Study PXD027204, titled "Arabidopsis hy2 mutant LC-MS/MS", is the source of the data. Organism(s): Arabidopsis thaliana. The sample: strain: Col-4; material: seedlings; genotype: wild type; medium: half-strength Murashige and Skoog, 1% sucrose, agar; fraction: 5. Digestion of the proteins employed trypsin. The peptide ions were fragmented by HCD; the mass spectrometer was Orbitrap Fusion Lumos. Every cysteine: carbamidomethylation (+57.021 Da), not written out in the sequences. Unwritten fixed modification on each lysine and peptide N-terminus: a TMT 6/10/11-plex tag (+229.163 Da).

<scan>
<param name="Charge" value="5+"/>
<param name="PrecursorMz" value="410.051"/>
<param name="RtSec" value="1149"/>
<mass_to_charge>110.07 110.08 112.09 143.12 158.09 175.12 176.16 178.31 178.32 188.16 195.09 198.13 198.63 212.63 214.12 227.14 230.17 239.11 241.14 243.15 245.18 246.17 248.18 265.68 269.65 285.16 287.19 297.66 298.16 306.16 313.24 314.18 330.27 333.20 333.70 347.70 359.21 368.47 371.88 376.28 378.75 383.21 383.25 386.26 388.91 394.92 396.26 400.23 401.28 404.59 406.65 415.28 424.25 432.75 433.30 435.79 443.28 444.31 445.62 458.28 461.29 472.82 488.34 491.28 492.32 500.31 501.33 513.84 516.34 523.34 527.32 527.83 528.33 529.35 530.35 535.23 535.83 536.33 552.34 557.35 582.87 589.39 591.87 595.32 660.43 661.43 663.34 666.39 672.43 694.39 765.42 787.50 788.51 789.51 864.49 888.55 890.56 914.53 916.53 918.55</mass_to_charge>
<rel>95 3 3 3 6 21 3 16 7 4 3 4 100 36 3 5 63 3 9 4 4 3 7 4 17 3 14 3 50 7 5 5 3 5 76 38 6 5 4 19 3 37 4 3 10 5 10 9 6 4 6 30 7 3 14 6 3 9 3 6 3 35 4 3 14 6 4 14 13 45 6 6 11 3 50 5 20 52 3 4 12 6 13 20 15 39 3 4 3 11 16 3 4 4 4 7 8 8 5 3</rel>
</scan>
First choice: GHGGGVAVHTGKPGK [99%]
PTMs: only the fixed ones | Molecular formula: C82[13C]12H155N24[15N]3O23 | Matched intensity: 50% | Bond coverage: 14 of 14 | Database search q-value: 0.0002 | Precursor neutral mass: 2045.219 Da
Interpreted peaks:
  376.28 y1
  433.30 y2
  530.35 y3
  265.68 y3++
  444.31 y4++
  472.82 y5++
  523.34 y6++
  591.87 y7++
  394.92 y7+++
  287.19 b1
  424.25 b2
  212.63 b2++
  241.14 b3++
  269.65 b4++
  595.32 b5
  298.16 b5++
  694.39 b6
  347.70 b6++
  765.42 b7
  383.21 b7++
  864.49 b8
  432.75 b8++
  582.87 y7-H2O++
  396.26 a2
  666.39 a6
  406.65 prec-NH3^5
  195.09 int(HG)
  214.12 int(GGV)
  239.11 int(HT)
  285.16 int(GGVA)
  516.34 int(TGK)
  110.07 immonium H
  230.17 whole tag